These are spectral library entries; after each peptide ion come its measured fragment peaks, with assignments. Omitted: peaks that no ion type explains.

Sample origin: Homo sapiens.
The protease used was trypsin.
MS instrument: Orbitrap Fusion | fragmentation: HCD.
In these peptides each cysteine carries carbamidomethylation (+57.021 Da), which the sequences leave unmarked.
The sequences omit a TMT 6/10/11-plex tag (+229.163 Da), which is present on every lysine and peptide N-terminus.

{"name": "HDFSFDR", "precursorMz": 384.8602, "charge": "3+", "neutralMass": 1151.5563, "MZ": [120.08,158.09,175.12,184.12,230.17,241.63,273.12,290.15,339.23,367.23,437.21,482.26,524.25,671.32], "rel": [100,12,61,40,57,23,12,10,8,37,17,46,39,5], "label": ["imm(F)","y1-NH3","y1","b1++","intact tag","b2++","y2-NH3","y2","a1","b1","y3","b2","y4","y5"]}
Estimated confidence: very strong, 99%

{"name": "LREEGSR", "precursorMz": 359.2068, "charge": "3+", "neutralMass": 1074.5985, "MZ": [158.09,175.12,230.17,245.12,250.18,262.15,301.16,302.14,314.70,315.26,319.17,343.25,353.20,367.18,379.22,407.73,430.20,442.25,448.21,482.33,559.24,577.26,611.37,716.33], "rel": [40,71,97,11,27,18,8,11,11,25,100,45,13,10,21,16,32,9,53,49,20,41,25,26], "label": ["y1-NH3","y1","intact tag","y2-NH3","b2++","y2","y3-H2O","y3-NH3","b3++","a1","y3","b1","precursor-H2O+++","y6++","b4++","b5++","y4-H2O","b6-H2O++","y4","b2-NH3","y5-H2O","y5","b3-NH3","y6-NH3"]}
Estimated confidence: very strong, 99%

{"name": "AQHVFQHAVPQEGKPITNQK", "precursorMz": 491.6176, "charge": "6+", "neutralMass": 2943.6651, "MZ": [120.08,230.17,244.16,283.67,333.20,359.86,376.28,383.55,406.73,416.57,429.27,470.76,504.34,539.29,544.33,566.32,574.81,624.35,665.39,769.44,812.46,940.52], "rel": [68,93,8,10,7,12,100,11,7,11,11,20,12,40,18,14,44,24,7,15,8,13], "label": ["imm(F)","intact tag","y2-NH3++","b3++","b4++","b7+++","y1","b8+++","b5++","b9+++","b2","b6++","y2","b7++","EGK internal","b3","b8++","b9++","b4","PQEGK internal","b5","b6"]}
Estimated confidence: very strong, 99%